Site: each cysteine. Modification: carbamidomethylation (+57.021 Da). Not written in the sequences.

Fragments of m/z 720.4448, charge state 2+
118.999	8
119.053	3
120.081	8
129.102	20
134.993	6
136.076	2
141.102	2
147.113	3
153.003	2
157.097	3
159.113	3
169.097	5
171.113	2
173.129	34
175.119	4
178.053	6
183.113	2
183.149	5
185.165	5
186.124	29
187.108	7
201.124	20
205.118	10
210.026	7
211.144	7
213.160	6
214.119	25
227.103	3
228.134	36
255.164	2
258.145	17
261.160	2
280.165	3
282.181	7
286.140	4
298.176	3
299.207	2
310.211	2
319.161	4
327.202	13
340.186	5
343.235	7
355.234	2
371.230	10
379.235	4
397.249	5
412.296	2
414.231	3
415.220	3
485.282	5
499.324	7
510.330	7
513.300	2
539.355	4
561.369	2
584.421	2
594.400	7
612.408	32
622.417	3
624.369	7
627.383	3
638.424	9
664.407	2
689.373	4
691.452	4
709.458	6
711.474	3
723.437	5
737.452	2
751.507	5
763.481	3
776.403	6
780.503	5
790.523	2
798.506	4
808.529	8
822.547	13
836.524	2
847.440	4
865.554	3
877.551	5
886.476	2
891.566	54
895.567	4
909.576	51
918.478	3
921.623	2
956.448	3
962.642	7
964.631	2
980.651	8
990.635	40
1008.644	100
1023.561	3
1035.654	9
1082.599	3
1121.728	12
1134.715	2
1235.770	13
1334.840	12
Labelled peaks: y2 = 205.118 | y3 = 319.161 | b2 = 201.124 | b3 = 258.145 | b4 = 371.230 | b5 = 499.324 | b6 = 612.408 | b7 = 709.458 | b7^2 = 355.234 | b8 = 822.547 | b9 = 909.576 | b10 = 1008.644 | b11 = 1121.728 | b11^2 = 561.369 | b12 = 1235.770 | b13 = 1334.840 | y2-H2O = 187.108 | y4-H2O = 414.231 | y4-NH3 = 415.220 | y5-H2O = 513.300 | b2-H2O = 183.113 | b6-H2O = 594.400 | b7-H2O = 691.452 | b9-H2O = 891.566 | b10-H2O = 990.635 | a2 = 173.129 | a4 = 343.235 | a10 = 980.651 | int LG = 171.113 | int LP-CO = 183.149 | int VI-CO = 185.165 | int NV-CO = 186.124 | int LP = 211.144 | int VI = 213.160 | int NV = 214.119 | int IN = 228.134 | int PLS-H2O = 280.165 | int PLS = 298.176 | int GLK = 299.207 | int VIN = 327.202 | int PLSVI = 510.330 | int PLSVIN = 624.369
Call: SLGLKLPLSVINVS
Certainty: very strong
Not ruled out: none in contention
Chemical formula: C66H118N16O19; Calculated mass: 1438.8759 Da; Error: -0.6 ppm; Explained intensity: 72%; Cleavages seen: 12 of 13; Residues the ladder does not order: S1-L2

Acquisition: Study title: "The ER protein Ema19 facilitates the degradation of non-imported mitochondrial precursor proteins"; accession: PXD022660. Species listed for the study: Chlamydomonas reinhardtii and Saccharomyces cerevisiae. Experimental condition: material: cell lysate; medium: full medium with 2% glucose; extract: GFP-Trap co-immunoprecipitation, on-bead tryptic digest. Enzymatic digestion was performed using trypsin. Run on Q Exactive HF. Where isotope peaks gave a fragment's charge, it was converted to its singly charged m/z.